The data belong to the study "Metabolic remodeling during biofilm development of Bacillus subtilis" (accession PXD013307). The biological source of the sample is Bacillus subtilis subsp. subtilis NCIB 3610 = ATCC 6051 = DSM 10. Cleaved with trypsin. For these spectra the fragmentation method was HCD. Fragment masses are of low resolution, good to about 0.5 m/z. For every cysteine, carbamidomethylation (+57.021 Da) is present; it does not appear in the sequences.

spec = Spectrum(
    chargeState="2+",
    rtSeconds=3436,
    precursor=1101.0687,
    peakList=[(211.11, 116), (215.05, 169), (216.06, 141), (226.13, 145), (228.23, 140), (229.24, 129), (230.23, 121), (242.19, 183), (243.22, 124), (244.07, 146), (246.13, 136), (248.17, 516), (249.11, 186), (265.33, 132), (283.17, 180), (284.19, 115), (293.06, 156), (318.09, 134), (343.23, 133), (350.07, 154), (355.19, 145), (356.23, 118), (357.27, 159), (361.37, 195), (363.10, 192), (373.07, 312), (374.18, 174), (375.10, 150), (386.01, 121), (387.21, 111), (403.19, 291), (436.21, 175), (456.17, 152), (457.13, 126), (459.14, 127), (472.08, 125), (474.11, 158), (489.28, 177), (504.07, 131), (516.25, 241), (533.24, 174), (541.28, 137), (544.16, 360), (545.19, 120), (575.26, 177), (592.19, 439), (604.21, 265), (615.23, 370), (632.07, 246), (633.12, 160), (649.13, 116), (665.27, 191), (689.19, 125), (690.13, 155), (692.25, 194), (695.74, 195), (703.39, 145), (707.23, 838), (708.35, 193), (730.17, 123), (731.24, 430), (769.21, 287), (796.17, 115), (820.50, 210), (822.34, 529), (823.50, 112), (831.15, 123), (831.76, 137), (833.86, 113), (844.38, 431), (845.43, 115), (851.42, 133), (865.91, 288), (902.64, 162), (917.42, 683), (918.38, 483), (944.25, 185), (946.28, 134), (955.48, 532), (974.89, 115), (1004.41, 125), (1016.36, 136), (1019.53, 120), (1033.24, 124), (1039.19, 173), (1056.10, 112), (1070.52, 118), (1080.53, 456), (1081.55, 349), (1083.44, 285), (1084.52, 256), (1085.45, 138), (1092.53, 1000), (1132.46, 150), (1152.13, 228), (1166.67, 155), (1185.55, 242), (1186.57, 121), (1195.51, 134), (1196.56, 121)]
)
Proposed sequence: KEDCVVIGDQLLTDVLGGNR
Probability: 98%
Molecular formula: C92H157N27O33S | Bond coverage: 10 of 19 | Protein match: Probable phosphatase YqeG (yqeG, P54452) | Location: 110-129 | Order taken from the database: K1-D3, G8-D9, Q10-T13, G17-R20
Peak labels:
mz,ion
373.07,b3
403.19,y4
516.25,y5
533.24,b4
604.21,a5
615.23,y6
632.07,b5
730.17,y7
731.24,b6
844.38,b7
845.43,b7 M+1
1016.36,b9
1185.55,y11
1186.57,y11 M+1